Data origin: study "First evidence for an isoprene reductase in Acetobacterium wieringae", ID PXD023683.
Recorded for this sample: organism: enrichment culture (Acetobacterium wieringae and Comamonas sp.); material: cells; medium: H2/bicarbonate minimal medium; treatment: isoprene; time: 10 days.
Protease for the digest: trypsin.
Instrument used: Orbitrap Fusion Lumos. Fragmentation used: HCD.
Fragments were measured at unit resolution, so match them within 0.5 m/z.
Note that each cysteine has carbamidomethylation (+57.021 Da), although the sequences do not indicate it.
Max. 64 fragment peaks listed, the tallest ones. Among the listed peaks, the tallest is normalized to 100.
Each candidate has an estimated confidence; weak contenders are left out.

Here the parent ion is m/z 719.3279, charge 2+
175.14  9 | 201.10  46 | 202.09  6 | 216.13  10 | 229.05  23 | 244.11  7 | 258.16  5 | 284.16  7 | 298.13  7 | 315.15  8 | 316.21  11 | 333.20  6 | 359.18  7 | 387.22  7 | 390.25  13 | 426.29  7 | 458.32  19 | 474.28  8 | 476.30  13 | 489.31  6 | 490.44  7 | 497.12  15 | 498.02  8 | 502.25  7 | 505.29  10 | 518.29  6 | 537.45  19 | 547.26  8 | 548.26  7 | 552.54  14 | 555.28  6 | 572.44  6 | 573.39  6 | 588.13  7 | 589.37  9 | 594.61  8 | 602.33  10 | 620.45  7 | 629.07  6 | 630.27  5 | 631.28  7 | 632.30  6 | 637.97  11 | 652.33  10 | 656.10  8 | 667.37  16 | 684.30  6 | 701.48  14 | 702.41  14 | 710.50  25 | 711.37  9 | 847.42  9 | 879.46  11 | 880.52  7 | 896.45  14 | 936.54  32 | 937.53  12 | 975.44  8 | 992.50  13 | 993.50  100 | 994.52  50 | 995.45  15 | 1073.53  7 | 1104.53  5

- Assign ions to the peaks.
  {"y1": 175.14, "y3": 390.25, "y4": 505.29, "y5": 652.33, "y7": 879.46, "y8": 936.54, "y9": 1073.53, "y9(2+)": 537.45, "y11(2+)": 637.97, "b4": 502.25, "y2-H2O": 244.11, "a4": 474.28, "precursor-H2O(2+)": 710.50, "y7+i": 880.52, "y8+i": 937.53}

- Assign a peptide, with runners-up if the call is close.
  YSNHGNIFDQSR, probability 0.99

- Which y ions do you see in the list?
  y1, y3, y4, y5, y7, y8, y9 and y11.